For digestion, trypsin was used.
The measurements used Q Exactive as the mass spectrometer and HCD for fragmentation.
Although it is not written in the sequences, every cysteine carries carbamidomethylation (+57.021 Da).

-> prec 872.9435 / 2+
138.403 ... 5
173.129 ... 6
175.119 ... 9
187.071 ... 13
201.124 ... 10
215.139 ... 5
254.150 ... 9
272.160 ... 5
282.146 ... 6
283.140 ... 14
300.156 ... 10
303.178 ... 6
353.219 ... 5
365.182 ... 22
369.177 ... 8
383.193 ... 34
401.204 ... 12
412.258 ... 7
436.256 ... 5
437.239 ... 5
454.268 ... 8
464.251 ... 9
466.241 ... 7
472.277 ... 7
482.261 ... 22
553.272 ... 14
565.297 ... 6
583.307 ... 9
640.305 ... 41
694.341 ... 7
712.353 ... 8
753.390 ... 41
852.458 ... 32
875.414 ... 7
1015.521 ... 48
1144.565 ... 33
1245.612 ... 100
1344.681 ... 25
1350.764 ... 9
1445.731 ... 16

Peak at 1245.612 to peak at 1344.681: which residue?
gap=99.069; residue=valine (V); residue mass=99.068

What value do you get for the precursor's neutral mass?
The value is 1743.872 Da, the product of (m/z − 1.00728) and 2.

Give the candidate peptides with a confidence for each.
#1 EGLTVTEYVISSYGAR	near certain, 99%

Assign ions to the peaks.
1245.612 -> y(11), 1015.521 -> y(9), 640.305 -> y(6), 753.390 -> y(7), 383.193 -> b(4)-H2O, 1144.565 -> y(10), 852.458 -> y(8), 1344.681 -> y(12), 482.261 -> b(5)-H2O, 1445.731 -> y(13), 553.272 -> y(5), 187.071 -> b(2), 401.204 -> b(4), 300.156 -> b(3), 201.124 -> int(TV), 175.119 -> y(1), 583.307 -> b(6)-H2O, 712.353 -> b(7)-H2O, 466.241 -> y(4), 875.414 -> b(8)-H2O, 173.129 -> int(TV-CO), 303.178 -> y(3), 282.146 -> b(3)-H2O, 215.139 -> int(LT), 272.160 -> a(3)

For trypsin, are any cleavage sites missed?
No missed cleavages.